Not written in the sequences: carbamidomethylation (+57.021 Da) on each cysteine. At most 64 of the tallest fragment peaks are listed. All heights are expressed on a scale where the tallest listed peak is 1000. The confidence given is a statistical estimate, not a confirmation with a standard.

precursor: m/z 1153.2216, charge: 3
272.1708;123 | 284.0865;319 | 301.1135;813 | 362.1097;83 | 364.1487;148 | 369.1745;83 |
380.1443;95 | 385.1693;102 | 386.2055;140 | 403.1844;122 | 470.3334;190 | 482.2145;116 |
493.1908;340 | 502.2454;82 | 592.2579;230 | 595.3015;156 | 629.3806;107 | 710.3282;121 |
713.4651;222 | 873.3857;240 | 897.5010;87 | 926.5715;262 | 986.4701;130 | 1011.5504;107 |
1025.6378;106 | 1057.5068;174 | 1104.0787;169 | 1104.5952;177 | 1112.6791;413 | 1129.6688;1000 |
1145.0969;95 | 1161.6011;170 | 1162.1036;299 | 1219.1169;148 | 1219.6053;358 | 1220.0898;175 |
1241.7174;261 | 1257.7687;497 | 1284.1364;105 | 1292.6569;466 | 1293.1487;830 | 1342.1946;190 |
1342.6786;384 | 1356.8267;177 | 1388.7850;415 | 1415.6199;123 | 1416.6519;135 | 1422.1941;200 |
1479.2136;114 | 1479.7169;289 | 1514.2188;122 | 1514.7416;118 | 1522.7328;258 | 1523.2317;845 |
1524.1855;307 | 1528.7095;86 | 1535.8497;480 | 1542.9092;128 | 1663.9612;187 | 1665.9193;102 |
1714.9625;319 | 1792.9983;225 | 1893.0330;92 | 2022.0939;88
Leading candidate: GQDISNCVFDDADEVEKFFESVNVSRPLLK
Estimated probability: 0.99
Close rivals: none close
PTMs: only the fixed ones | Backbone bonds with an ion: 19 of 29 | From protein: CLIC2 (MEDL_67841, A0A8S3VMX2) | Protein positions: 92-121 | Organism: Mytilus edulis
Fragment ions:
470.3334,y4
713.4651,y6
926.5715,y8
1025.6378,y9
1112.6791,y10
1241.7174,y11
1388.7850,y12
1535.8497,y13
1663.9612,y14
1792.9983,y15
1104.0787,y19²⁺
1161.6011,y20²⁺
1219.1169,y21²⁺
1292.6569,y22²⁺
1342.1946,y23²⁺
1422.1941,y24²⁺
1479.2136,y25²⁺
1522.7328,y26²⁺
301.1135,b3
1284.1364,y22-NH3²⁺
1514.2188,y26-NH3²⁺
284.0865,b3-NH3
362.1097,int. SNC
364.1487,int. FES
1162.1036,y20²⁺ isotope
1293.1487,y22²⁺ isotope
1479.7169,y25²⁺ isotope
1523.2317,y26²⁺ isotope

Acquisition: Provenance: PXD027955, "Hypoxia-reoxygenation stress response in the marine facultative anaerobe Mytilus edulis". The sample was taken from Mytilus edulis. Recorded for this sample: material: digestive gland mitochondria; extract: phosphoprotein enrichment; treatment: hypoxia-reoxygenation (10 min anoxia, 15 min reoxygenation). Digestion: trypsin. These spectra were measured on Q Exactive.